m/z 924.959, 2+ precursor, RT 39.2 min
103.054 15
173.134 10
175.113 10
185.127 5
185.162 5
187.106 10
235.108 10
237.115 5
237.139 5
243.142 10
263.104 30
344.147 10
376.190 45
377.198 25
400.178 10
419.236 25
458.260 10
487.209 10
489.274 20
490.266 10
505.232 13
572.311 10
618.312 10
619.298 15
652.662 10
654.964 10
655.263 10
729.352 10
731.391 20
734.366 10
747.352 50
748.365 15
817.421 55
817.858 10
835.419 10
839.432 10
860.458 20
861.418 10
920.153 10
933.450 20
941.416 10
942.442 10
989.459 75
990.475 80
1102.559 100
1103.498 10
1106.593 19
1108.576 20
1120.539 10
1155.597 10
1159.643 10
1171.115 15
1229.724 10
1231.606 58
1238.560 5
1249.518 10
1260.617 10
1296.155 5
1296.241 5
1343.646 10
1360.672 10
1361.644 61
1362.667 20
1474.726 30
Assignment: DFLLEEIGDSPVDLMR
Probability correct: 0.99
Formula: C81H129N19O28S; Precursor neutral mass: 1847.903 Da; Stretches of unproven order: D1-F2, G8-D9, S10-D13, L14-R16
Interpreted peaks:
235.108 a2
263.104 b2
376.190 b3
419.236 y3
489.274 b4
618.312 b5
729.352 b6-H2O
747.352 b6
817.421 y7
989.459 y9
1102.559 y10
1231.606 y11

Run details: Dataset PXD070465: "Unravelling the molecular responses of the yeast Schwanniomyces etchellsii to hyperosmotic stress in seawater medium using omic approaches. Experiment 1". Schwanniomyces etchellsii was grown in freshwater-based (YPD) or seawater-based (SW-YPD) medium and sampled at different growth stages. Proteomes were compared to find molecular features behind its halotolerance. Experimental condition: organism: Schwanniomyces etchellsii; strain: CECT 11406; material: yeast cells. The digestion used trypsin. Instrument = TripleTOF 6600+.